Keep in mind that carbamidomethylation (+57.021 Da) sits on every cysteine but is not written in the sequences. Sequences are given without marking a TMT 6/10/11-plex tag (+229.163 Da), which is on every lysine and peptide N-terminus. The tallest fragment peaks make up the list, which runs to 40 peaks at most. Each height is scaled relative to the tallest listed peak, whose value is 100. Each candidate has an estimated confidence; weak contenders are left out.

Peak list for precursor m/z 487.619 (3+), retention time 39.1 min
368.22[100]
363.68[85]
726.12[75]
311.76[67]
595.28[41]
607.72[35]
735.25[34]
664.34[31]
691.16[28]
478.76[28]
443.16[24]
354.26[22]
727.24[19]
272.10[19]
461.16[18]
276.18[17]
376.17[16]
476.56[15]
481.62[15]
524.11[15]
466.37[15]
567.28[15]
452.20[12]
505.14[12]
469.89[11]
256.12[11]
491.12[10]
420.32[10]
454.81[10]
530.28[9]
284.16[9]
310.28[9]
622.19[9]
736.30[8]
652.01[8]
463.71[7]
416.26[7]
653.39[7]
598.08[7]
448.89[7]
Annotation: [(272.10, "y2 +PR"), (530.28, "y4 +EE"), (726.12, "y6 +PV"), (363.68, "y6++"), (420.32, "y7++ +L"), (524.11, "y9++ +HA"), (276.18, "b3++ +LAH"), (622.19, "b4 +A"), (311.76, "b4++"), (735.25, "b5 +L"), (368.22, "b5++"), (466.37, "b7++ +PV"), (595.28, "b9++ +EE"), (481.62, "prec-H2O+++"), (727.24, "y6 M+1"), (736.30, "b5 M+1")]
Best hit: LAHALPVEEPR
Est. probability: 0.99
Modifications: only the fixed ones; Calculated mass: 1459.8350 Da; Share of listed intensity explained: 60%; Source protein: Max-binding protein MNT (Mnt, O08789); Species: Mus musculus; Observed mass: 1459.835 Da; Residues the ladder does not order: L1-A2, P6-V7, P10-R11

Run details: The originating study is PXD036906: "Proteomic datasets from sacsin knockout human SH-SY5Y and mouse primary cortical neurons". Biological source: Mus musculus. The sample was digested using trypsin. Ion dissociation was performed by CID. Fragment tolerance: 0.5 m/z.